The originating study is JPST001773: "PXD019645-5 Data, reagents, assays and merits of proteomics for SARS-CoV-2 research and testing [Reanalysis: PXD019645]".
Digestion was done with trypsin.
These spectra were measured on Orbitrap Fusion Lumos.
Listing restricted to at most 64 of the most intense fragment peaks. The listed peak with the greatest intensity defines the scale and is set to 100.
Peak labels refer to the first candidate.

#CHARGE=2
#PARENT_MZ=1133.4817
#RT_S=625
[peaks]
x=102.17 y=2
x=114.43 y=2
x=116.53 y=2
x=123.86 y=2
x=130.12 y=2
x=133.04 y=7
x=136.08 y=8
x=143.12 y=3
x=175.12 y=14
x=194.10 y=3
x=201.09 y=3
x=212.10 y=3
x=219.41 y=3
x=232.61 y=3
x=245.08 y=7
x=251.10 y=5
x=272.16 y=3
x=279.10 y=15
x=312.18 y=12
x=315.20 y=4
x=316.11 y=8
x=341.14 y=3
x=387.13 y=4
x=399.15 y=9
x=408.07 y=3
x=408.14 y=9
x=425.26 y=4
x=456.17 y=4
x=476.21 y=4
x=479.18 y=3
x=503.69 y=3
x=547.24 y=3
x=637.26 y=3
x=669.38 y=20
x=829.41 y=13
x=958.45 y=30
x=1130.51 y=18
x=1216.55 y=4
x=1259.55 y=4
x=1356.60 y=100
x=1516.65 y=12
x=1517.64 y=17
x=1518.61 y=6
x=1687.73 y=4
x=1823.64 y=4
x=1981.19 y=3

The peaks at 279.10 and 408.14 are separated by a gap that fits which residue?
The step is 129.04; glutamate (E) has residue mass 129.04 and matches it.

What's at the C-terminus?
Arginine [R].

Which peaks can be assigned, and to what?
175.12: y1
312.18: y2
425.26: y3
669.38: y5
829.41: y6
958.45: y7
1130.51: y9
1259.55: y10
1356.60: y11
1516.65: y12
279.10: b2
408.14: b3
479.18: b4
251.10: a2
201.09: internal EA
245.08: internal DE
272.16: internal TGL
316.11: internal DEA
387.13: internal C[Carbamidomethyl]PE
399.15: internal PEGD
133.04: imm(C(cam))
136.08: imm(Y)
1517.64: y12 isotope

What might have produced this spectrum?
YDEATGLC[Carbamidomethyl]PEGDEC[Carbamidomethyl]PFLHR - secure, 99%

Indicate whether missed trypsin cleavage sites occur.
Missed cleavages: none.

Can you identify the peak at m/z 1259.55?
Assignment for m/z 1259.55: y10, i.e. the last 10 residues (EGDECPFLHR), charge 1+.

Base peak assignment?
m/z 1356.60 represents y11, namely the last 11 residues (PEGDECPFLHR), charge 1+.

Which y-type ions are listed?
y1, y2, y3, y5, y6, y7, y9, y10, y11 and y12.